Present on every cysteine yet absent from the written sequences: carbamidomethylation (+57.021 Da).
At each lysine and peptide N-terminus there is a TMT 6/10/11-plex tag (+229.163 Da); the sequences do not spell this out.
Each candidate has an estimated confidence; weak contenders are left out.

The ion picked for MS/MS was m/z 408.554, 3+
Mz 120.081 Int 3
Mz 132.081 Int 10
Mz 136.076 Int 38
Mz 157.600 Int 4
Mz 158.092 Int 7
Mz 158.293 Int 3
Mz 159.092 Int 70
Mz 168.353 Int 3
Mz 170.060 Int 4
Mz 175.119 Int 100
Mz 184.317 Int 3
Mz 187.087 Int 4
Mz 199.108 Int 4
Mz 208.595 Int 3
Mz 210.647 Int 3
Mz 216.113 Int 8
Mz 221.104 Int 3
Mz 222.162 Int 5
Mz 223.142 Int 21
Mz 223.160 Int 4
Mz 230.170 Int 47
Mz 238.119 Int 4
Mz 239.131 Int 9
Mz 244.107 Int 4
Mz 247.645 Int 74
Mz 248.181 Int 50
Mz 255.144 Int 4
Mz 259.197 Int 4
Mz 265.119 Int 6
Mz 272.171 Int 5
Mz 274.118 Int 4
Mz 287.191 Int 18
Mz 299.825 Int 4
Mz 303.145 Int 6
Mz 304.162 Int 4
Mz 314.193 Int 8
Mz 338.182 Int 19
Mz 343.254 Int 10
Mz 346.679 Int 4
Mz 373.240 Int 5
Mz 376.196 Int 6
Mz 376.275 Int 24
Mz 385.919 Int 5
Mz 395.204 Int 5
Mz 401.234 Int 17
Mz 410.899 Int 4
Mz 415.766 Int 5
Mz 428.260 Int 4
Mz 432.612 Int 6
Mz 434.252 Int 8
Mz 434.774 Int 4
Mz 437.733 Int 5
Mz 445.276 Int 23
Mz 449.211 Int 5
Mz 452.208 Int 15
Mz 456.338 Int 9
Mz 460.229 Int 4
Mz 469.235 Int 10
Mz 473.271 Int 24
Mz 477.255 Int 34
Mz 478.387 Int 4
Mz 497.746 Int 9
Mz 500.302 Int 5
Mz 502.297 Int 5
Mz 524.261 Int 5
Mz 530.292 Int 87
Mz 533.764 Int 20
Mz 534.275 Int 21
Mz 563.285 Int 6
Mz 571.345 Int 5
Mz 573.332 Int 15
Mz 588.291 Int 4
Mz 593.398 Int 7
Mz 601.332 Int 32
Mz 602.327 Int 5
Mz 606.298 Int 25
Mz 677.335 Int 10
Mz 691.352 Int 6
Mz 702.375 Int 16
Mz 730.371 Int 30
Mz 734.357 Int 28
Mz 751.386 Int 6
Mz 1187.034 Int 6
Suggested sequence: GWGAEYRR [99%]
Share of listed intensity explained: 65%
Bonds covered: 6 of 7
Measured neutral mass: 1222.640 Da
Peak assignments:
* 136.076 = imm. Y
* 157.600 = y2-NH3^2
* 158.092 = y1-NH3
* 159.092 = imm. W
* 175.119 = y1
* 216.113 = internal-WG-CO
* 230.170 = tag ion
* 239.131 = y3-NH3^2
* 244.107 = internal-WG
* 247.645 = y3^2
* 259.197 = a1
* 287.191 = b1
* 314.193 = y2-NH3
* 376.196 = y6^2
* 445.276 = a2
* 449.211 = internal-EYR
* 460.229 = y7-H2O^2
* 469.235 = y7^2
* 473.271 = b2
* 477.255 = y3-NH3
* 502.297 = a3
* 530.292 = b3
* 573.332 = a4
* 601.332 = b4
* 606.298 = y4-NH3
* 677.335 = y5-NH3
* 702.375 = a5
* 730.371 = b5
* 734.357 = y6-NH3
* 751.386 = y6

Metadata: The sample was taken from Homo sapiens. Sample details: material: lung tissue; clinical group: never-smoker lung adenocarcinoma without EGFR or ALK alteration; extract: tryptic peptides, high-pH reversed-phase fraction, global proteome; fraction: 21. Enzyme: trypsin. Instrument = Q Exactive; fragmentation = HCD.